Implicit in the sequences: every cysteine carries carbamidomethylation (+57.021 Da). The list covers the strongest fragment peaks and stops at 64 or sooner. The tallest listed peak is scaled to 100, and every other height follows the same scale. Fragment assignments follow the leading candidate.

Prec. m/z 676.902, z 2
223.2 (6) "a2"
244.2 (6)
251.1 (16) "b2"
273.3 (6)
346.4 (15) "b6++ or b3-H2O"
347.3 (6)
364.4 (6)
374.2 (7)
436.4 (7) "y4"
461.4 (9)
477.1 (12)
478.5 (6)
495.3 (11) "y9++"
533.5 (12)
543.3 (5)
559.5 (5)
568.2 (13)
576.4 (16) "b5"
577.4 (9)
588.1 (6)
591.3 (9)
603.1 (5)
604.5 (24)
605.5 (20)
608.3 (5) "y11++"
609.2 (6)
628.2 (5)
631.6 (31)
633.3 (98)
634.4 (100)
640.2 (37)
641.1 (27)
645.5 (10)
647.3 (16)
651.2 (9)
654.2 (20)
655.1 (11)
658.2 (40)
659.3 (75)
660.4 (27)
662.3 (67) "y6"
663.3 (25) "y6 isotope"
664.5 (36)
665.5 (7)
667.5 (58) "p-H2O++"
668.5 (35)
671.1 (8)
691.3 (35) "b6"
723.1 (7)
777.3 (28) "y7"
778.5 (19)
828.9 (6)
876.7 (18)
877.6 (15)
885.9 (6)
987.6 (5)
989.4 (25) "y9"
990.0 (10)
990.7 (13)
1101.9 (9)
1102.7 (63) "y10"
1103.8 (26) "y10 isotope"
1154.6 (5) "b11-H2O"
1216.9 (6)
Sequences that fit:
* HLLLVDPEGVVR[Label:13C(6)] - firm
Modified residues: a heavy SILAC label on R12 | Explained intensity: 32% | Neutral mass: 1351.789 Da | Stretches of unproven order: L4-V5, P7-E8, G9-R12

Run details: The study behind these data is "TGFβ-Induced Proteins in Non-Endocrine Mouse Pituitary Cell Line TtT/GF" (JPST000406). The sample under study is from Mus musculus. The sample: strain: TtT/GF; material: cultured cells; silac mix: vehicle (light) and SB431542 TGFβ receptor I inhibitor (heavy); fraction: fraction 6. The peptides result from digestion with trypsin. The experiment used LTQ Orbitrap as its mass spectrometer. Fragment tolerance: 0.5 m/z.